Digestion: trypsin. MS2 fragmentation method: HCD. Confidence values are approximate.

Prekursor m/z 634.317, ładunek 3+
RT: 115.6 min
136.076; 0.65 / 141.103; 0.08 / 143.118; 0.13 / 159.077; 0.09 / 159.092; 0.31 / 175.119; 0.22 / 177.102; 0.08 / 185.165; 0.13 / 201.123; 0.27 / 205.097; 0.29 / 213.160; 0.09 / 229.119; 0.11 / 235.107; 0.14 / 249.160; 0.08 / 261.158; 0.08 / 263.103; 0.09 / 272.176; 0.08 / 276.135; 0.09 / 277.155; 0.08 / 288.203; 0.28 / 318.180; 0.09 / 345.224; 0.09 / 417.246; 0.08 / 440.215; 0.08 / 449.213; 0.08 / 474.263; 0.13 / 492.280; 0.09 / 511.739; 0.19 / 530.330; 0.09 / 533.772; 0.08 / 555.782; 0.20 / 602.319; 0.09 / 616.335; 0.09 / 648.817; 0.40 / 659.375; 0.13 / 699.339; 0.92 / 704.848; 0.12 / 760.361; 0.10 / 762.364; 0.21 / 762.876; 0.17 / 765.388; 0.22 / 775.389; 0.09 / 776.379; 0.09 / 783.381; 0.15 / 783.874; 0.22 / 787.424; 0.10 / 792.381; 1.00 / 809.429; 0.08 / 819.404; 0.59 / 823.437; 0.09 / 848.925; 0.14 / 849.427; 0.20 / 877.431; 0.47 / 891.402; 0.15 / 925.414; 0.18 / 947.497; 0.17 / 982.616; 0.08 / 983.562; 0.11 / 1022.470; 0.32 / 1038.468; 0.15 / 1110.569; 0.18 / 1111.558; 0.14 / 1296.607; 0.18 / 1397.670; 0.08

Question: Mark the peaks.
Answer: {"y(1)": 175.119, "y(2)": 288.203, "y(3)": 417.246, "y(4)": 530.330, "y(5)": 659.375, "y(6)": 819.404, "y(7)": 947.497, "y(8)": 1110.569, "y(8)^2": 555.782, "y(10)^2": 648.817, "y(11)": 1397.670, "y(11)^2": 699.339, "y(12)^2": 792.381, "y(13)^2": 848.925, "y(14)^2": 877.431, "b(2)": 205.097, "b(3)": 318.180, "y(12)-18^2": 783.381, "y(12)-17^2": 783.874, "a(2)": 177.102, "TG internal": 159.077, "Imm-Y": 136.076, "Imm-W": 159.092, "y(13)^2+i": 849.427}

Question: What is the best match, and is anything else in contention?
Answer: FGIWTGEYKC(cam)EIELR [99%]

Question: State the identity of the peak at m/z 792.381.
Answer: The annotation at m/z 792.381 is y(12)^2, which stands for the last 12 residues (WTGEYKCEIELR), charge 2+.